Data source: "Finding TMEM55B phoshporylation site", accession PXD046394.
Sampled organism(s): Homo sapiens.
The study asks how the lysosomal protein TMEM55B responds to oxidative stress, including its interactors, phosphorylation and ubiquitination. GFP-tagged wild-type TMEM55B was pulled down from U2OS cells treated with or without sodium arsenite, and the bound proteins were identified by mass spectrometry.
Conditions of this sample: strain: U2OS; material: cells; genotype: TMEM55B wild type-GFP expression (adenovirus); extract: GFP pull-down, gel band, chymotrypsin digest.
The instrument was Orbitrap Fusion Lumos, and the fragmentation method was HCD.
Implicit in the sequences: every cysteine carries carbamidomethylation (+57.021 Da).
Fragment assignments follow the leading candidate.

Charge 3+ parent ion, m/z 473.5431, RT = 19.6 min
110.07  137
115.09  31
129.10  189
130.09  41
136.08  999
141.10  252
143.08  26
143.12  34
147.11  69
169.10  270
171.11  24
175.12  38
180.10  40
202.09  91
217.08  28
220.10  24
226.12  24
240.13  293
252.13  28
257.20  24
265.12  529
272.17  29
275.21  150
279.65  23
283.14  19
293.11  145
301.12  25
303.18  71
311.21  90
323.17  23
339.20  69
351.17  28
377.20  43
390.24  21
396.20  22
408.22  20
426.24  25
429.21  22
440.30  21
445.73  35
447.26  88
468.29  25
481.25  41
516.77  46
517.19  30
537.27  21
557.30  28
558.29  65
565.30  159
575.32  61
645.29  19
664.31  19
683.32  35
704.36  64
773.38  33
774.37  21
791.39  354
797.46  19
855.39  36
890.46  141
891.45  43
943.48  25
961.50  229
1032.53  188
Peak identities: immonium H 110.07; y1 175.12; y4-NH3^2+ 265.12; y2 303.18; y5 683.32
Possible peptides: {"IM[Oxidation]CTVDHQDQR": "85%", "other": "15%"}
Theoretical neutral mass: 1417.6078 Da | Error: -0.3 ppm | Matched intensity: 14% | Cleavages seen: 3 of 10 | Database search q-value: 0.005 | Protein's organism: Homo sapiens | Observed mass: 1417.607 Da | Order taken from the database: I1-D6, H7-D9